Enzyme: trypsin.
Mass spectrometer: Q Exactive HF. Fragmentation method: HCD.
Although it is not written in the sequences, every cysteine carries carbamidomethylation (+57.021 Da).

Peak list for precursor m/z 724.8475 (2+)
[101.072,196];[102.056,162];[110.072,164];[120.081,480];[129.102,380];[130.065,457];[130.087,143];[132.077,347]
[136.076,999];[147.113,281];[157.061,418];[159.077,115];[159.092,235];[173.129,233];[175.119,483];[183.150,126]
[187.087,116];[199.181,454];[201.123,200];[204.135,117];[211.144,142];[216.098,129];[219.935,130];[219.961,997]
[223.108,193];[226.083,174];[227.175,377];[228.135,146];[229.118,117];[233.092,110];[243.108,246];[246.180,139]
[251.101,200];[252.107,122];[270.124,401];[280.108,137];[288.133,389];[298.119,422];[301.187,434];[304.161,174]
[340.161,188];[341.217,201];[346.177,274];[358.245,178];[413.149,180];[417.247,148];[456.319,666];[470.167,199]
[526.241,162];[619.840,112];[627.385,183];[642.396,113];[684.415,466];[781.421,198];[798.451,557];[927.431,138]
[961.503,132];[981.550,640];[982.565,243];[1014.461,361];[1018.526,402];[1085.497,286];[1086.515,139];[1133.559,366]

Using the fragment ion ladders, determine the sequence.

Taking the precursor at m/z 724.8475 with its charge of 2+, we get a neutral mass of 1447.680 Da.

Take water plus a proton (19.018) as the start and read the y series from the C-terminus:
y1 175.119: +156.101 = R
y2 304.161: +129.042 = E
y3 417.247: +113.086 = L/I
y5 627.385: +210.138 = a gap that may be L/I + P (this step gives no order)
y6 684.415: +57.030 = G
y7 798.451: +114.036 = N
y8 961.503: +163.052 = Y
y9 1018.526: +57.023 = G
y10 1133.559: +115.033 = D
Subtracting the last y ion from MH+: 315.13 = a gap that may be E + W (this step gives no order)

Result: (315.13 Da)DGYNG(210.138 Da)LER, incomplete where a mass is shown. L is written for L/I.

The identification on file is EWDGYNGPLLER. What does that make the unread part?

315.13: EW, 315.122 by calculation
210.138: PL, 210.137 by calculation
Whole peptide: calculated 1447.673 Da, measured 1447.680.

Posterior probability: 99%
What each peak is: 175.119 is y1, 304.161 is y2, 417.247 is y3, 627.385 is y5, 684.415 is y6, 798.451 is y7, 961.503 is y8, 1018.526 is y9, 1133.559 is y10, 781.421 is y7-17, 298.119 is b2-18, 413.149 is b3-18, 470.167 is b4-18, 102.056 is a1, 288.133 is a2, 136.076 is imm. Y, 159.092 is imm. W